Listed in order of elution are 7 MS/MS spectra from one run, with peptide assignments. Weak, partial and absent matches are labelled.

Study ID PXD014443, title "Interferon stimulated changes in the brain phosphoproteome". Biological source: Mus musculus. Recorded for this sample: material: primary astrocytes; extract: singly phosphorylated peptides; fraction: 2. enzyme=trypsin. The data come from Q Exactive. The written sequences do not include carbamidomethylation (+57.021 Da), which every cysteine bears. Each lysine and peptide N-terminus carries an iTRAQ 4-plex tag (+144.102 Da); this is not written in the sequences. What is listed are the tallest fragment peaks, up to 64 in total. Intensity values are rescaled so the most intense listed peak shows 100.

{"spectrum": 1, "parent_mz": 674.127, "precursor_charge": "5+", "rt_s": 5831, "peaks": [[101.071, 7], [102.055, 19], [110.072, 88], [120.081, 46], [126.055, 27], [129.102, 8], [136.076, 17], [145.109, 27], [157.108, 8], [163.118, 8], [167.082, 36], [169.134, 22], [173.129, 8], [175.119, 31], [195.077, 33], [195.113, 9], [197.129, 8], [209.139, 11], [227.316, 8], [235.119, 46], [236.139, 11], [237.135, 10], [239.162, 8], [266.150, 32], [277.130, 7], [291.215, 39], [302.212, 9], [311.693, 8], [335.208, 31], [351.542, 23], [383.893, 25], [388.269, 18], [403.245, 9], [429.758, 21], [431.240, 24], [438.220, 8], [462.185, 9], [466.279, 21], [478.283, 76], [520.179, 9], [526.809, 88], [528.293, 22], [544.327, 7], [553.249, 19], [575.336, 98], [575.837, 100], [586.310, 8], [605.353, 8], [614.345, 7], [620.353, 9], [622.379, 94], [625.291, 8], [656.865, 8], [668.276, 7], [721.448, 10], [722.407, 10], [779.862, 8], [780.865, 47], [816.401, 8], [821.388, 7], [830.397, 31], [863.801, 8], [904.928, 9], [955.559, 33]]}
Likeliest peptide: SHS[Phospho]DN[Deamidated]GT[Phospho]DAFKEVPSPVPPPHVPPRPR
Probability: 35%
Lower-ranked matches: SHS[Phospho]DNGTDAFKEVPS[Phospho]PVPPPHVPPRPR as its M+1 isotope [15%]; S[Phospho]HSDNGTDAFKEVPS[Phospho]PVPPPHVPPRPR as its M+1 isotope [15%]; SHSDNGT[Phospho]DAFKEVPS[Phospho]PVPPPHVPPRPR as its M+1 isotope [10%]
Neutral mass: 3365.599 Da
Peak annotations (top candidate): Imm-E = 102.055; Imm-H = 110.072; Imm-F = 120.081; tag ion = 145.109; y1-H2O = 157.108; VP-CO internal = 169.134; y1 = 175.119; PP internal = 195.113; VP internal = 197.129; HV-CO internal = 209.139; PH internal = 235.119; HV internal = 237.135; b4-H3PO4++ = 277.130; y5++ = 311.693; y9+++ = 351.542; y10+++ = 383.893; y7++ = 429.758; PPHV internal = 431.240; b3-H3PO4 = 438.220; y8++ = 478.283; y9++ = 526.809; PPPHV internal = 528.293; b4-H3PO4 = 553.249; y10++ = 575.336; y10++ isotope = 575.837; y5-NH3 = 605.353; AFKE internal = 620.353; y5 = 622.379; b5-H3PO4 = 668.276; y6 = 721.448; y8 = 955.559

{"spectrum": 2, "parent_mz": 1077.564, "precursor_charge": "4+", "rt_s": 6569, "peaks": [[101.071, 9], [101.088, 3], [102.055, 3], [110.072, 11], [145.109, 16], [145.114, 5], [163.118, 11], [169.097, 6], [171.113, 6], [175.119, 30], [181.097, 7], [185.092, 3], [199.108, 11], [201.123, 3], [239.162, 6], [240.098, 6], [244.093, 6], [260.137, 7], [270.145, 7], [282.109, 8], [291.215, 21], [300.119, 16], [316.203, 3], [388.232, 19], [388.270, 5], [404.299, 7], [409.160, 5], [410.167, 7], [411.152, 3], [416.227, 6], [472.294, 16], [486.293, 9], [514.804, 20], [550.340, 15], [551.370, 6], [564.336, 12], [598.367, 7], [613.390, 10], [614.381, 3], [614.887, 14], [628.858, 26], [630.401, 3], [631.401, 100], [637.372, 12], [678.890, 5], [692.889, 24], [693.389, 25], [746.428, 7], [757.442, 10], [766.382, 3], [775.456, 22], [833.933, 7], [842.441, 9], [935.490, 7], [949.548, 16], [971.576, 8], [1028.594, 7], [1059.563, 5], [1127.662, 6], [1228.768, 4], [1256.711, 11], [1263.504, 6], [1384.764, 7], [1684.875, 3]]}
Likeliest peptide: DGVSKPVGVEQPSDPTVQDALLDQM[Oxidation]S[Phospho]PKLDPSKR as its M+1 isotope
Probability: 75%
Lower-ranked matches: DGVSKPVGVEQPSDPT[Phospho]VQDALLDQM[Oxidation]SPKLDPSKR as its M+1 isotope [10%]
The fragments leave the site open.
Neutral mass: 4306.227 Da (M+1 peak)
Peak annotations (top candidate): Imm-Q = 101.071; Imm-E = 102.055; tag ion = 145.109; PT-CO internal = 171.113; y1 = 175.119; PT-H2O internal = 181.097; PS internal = 185.092; PT internal = 199.108; TV internal = 201.123; QD internal = 244.093; b1 = 260.137; PSD-H2O internal = 282.109; PSD internal = 300.119; y4++ = 316.203; b5++ = 388.232; b3 = 416.227; b7++ = 486.293; b8++ = 514.804; b9++ = 564.336; PKLD internal = 598.367; y4-H2O = 613.390; y4-NH3 = 614.381; y8++ = 614.887; b10++ = 628.858; y4 = 631.401; b11++ = 692.889; b11++ isotope = 693.389; y5 = 746.428; b5-H2O = 757.442; b5 = 775.456; b14-NH3++ = 833.933; b14++ = 842.441; b7 = 971.576; b8 = 1028.594; b9 = 1127.662; y8 = 1228.768; b10 = 1256.711; b11 = 1384.764

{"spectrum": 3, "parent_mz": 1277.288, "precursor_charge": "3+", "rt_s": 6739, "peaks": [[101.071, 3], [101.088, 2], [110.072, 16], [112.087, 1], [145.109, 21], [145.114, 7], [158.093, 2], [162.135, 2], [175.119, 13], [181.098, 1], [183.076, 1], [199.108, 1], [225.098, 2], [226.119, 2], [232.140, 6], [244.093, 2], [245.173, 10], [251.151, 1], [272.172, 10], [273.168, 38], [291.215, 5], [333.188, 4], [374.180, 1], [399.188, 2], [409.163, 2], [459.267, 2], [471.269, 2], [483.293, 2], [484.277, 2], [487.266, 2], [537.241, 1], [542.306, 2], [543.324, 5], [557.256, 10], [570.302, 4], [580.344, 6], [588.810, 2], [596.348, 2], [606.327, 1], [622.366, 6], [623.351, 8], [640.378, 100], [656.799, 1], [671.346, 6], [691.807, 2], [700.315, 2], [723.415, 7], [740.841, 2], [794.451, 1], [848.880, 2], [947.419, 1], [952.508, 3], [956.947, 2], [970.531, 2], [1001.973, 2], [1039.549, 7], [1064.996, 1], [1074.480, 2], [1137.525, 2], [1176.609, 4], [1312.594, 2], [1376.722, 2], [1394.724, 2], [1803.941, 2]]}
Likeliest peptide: QPTAEGSGSDTHSVESLTAQNLSLHSGTAT[Phospho]PPLTGR as its M+1 isotope
Probability: 95%
Molecular formula: C153[13C]3H255N47[15N]O62P
Backbone bonds with an ion: 13 of 35
Neutral mass: 3828.842 Da (M+1 peak)
Peak annotations: Imm-Q = 101.071; Imm-H = 110.072; Imm-R-NH3 = 112.087; tag ion = 145.109; y1-NH3 = 158.093; y1 = 175.119; PT-H2O internal = 181.098; PT internal = 199.108; HS internal = 225.098; y2 = 232.140; a1 = 245.173; LH internal = 251.151; b1 = 273.168; y3 = 333.188; PTAE internal = 399.188; b3 = 471.269; b4 = 542.306; y5 = 543.324; y12-H3PO4++ = 588.810; y6-H2O = 622.366; y6-NH3 = 623.351; y6 = 640.378; b12++ = 656.799; b5 = 671.346; b13-NH3++ = 691.807; b13++ = 700.315; y7-H3PO4 = 723.415; b14-H2O++ = 740.841; y8-H3PO4 = 794.451; b16-H2O++ = 848.880; y11-H3PO4 = 1039.549; b10 = 1074.480; y11 = 1137.525; y12-H3PO4 = 1176.609; b12 = 1312.594; y14-H3PO4 = 1376.722

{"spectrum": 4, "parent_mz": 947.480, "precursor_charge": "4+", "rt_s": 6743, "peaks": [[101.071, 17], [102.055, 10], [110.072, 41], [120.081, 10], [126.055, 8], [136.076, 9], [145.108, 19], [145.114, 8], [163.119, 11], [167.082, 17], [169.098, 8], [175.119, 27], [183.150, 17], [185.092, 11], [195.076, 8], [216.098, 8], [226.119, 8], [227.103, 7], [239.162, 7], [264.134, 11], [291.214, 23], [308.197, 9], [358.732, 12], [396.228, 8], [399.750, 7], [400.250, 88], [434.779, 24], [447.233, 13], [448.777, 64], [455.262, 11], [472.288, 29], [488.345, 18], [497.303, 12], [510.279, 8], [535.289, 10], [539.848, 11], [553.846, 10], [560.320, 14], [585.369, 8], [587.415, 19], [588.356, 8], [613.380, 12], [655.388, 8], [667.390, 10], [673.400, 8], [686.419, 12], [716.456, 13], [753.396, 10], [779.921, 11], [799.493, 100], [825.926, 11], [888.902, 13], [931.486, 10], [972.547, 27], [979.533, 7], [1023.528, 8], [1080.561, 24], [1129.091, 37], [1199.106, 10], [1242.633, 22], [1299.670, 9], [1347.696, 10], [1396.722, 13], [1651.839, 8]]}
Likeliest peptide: AKVET[Phospho]PPLSAS[Phospho]PPQQRPPGPGTGDSAQTLPSLR as its M+1 isotope
Probability: 85%
Lower-ranked matches: AKVET[Phospho]PPLS[Phospho]ASPPQQRPPGPGTGDSAQTLPSLR as its M+1 isotope [15%]
The fragments leave the site open.
Molecular formula: C152[13C]6H263N45[15N]2O56P2
Backbone bonds with an ion: 12 of 32
Neutral mass: 3785.891 Da (M+1 peak)
Peak annotations (top candidate): Imm-Q = 101.071; Imm-E = 102.055; tag ion = 145.108; PS-H2O internal = 167.082; y1 = 175.119; PS internal = 185.092; GTG internal = 216.098; PQ internal = 226.119; PPL internal = 308.197; b4++ = 358.732; b5-H3PO4++ = 400.250; b6-H3PO4++ = 448.777; y4-NH3 = 455.262; y4 = 472.288; b2 = 488.345; b7-H3PO4++ = 497.303; PQQR internal = 510.279; y10-H2O++ = 535.289; b8-H3PO4++ = 553.846; y5 = 585.369; b3 = 587.415; y6 = 686.419; b4 = 716.456; b5-H3PO4 = 799.493; y17++ = 825.926; y9 = 972.547; y20-NH3++ = 1023.528; y21++ = 1080.561; y22++ = 1129.091; y24-H3PO4++ = 1199.106; b20++ = 1242.633; y27-H3PO4++ = 1347.696

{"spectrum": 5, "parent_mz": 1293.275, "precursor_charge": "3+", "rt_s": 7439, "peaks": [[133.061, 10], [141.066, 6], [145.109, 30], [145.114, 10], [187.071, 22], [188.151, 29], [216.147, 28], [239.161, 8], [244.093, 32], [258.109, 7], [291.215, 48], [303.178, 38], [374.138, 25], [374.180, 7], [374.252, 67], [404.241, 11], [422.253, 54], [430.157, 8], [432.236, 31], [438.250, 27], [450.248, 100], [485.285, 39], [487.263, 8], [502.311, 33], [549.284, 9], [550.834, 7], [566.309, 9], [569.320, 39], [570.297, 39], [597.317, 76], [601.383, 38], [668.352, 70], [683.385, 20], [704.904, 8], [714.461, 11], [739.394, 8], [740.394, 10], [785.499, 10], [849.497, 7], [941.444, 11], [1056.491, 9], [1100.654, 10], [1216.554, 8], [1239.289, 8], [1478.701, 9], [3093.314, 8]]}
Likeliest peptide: ASFFAASDENHRPLSAASNS[Phospho]DQLEEQALVQM[Oxidation]K as its M+2 isotope
Probability: 25%
Lower-ranked matches: ASFFAASDENHRPLSAAS[Phospho]NSDQLEEQALVQM[Oxidation]K as its M+2 isotope [20%]; ASFFAASDENHRPLS[Phospho]AASNSDQLEEQALVQM[Oxidation]K as its M+2 isotope [15%]; ASFFAAS[Phospho]DENHRPLSAASNSDQLEEQALVQM[Oxidation]K as its M+2 isotope [15%]
The fragments leave the site open.
Neutral mass: 3876.803 Da (M+2 peak)
Peak annotations (top candidate): tag ion = 145.109; a1 = 188.151; b1 = 216.147; EN internal = 244.093; EQ internal = 258.109; y1 = 291.215; b2 = 303.178; y2-CH4SO = 374.252; a3 = 422.253; b3-H2O = 432.236; y2 = 438.250; b3 = 450.248; y3-CH4SO = 502.311; y3-NH3 = 549.284; y3 = 566.309; a4 = 569.320; b4 = 597.317; b5 = 668.352; y5-CH4SO = 714.461; b6 = 739.394; b6 isotope = 740.394; y6-CH4SO = 785.499; y6 = 849.497; b8 = 941.444

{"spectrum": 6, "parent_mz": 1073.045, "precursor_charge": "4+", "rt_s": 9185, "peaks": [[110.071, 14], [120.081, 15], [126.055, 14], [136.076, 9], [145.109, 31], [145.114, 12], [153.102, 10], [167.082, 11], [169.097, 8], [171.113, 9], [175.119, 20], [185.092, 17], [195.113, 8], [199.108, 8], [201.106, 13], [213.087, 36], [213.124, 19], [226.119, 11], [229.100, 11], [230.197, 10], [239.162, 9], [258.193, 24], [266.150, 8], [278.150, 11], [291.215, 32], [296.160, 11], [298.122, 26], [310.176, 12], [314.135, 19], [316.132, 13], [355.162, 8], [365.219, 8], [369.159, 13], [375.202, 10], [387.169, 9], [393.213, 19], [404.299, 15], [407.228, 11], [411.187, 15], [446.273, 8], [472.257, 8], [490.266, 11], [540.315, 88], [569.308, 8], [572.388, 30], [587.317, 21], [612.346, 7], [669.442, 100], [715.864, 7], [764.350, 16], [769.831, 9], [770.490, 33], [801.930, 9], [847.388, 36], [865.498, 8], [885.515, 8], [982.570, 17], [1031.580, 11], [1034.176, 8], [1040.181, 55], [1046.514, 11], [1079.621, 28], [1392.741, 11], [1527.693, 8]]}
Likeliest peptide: IPQEPRPS[Phospho]PEGDPSPPPPPTPMSALVPDTPPDTPPALK as its M+1 isotope
Probability: 80%
Neutral mass: 4288.151 Da (M+1 peak)
Peak annotations: tag ion = 145.109; PS-H2O internal = 167.082; PA internal = 169.097; PT-CO internal = 171.113; PS internal = 185.092; PP internal = 195.113; PT internal = 199.108; PM-CO internal = 201.106; DP internal = 213.087; PQ internal = 226.119; PM internal = 229.100; a1 = 230.197; b1 = 258.193; PPA internal = 266.150; PPT-H2O internal = 278.150; y1 = 291.215; PPT internal = 296.160; PMS-H2O internal = 298.122; PDT internal = 314.135; PMS internal = 316.132; PQE internal = 355.162; PMSA internal = 387.169; PPPT internal = 393.213; y2 = 404.299; PDTP internal = 411.187; PPPPT internal = 490.266; y9++ = 540.315; y4 = 572.388; PPPPPT internal = 587.317; b4 = 612.346; y5 = 669.442; b12++ = 764.350; y6 = 770.490; b14-H2O++ = 847.388; b6 = 865.498; y7 = 885.515; y8 = 982.570; b8-H3PO4 = 1031.580; y9 = 1079.621; y12 = 1392.741; b12 = 1527.693

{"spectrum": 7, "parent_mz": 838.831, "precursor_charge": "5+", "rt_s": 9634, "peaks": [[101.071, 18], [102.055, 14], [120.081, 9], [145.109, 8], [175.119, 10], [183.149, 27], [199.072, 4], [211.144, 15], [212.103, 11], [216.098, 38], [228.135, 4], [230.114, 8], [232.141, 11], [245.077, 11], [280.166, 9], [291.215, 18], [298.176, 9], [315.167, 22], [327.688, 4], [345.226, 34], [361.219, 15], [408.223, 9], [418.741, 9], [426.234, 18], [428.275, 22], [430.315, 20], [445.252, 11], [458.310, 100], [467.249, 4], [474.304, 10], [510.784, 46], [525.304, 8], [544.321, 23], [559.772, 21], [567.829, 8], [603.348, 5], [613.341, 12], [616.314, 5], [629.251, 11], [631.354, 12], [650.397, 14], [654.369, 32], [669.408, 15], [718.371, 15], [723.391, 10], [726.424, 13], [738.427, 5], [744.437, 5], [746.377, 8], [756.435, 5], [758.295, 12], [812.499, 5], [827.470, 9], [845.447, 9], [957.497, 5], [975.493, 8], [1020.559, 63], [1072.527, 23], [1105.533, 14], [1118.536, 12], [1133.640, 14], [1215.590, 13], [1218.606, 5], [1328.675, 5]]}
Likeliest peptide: SLLPNSSQDELMEVEKSEQPLSQVLPSLS[Phospho]PEHK as its M+2 isotope
Probability: 90%
Molecular formula: C170[13C]9H296N44[15N]3O63PS
Backbone bonds with an ion: 12 of 32
Neutral mass: 4189.119 Da (M+2 peak)
Peak annotations: Imm-Q = 101.071; Imm-E = 102.055; tag ion = 145.109; LP-CO internal = 183.149; LP internal = 211.144; PN internal = 212.103; SQ internal = 216.098; QV internal = 228.135; b1 = 232.141; DE internal = 245.077; PLS-H2O internal = 280.166; y1 = 291.215; PLS internal = 298.176; SQV internal = 315.167; y4++ = 327.688; b2 = 345.226; y6-H3PO4++ = 418.741; QPLS internal = 426.234; y2 = 428.275; a3 = 430.315; b3 = 458.310; y8-H3PO4++ = 510.784; PLSQV internal = 525.304; y8++ = 559.772; y9++ = 616.314; PNSSQD internal = 629.251; y4 = 654.369; b5 = 669.408; y5-H3PO4 = 723.391; b6-H2O = 738.427; b6 = 756.435; y8-H3PO4 = 1020.559; y8 = 1118.536; y9-H3PO4 = 1133.640; b10 = 1215.590; b11 = 1328.675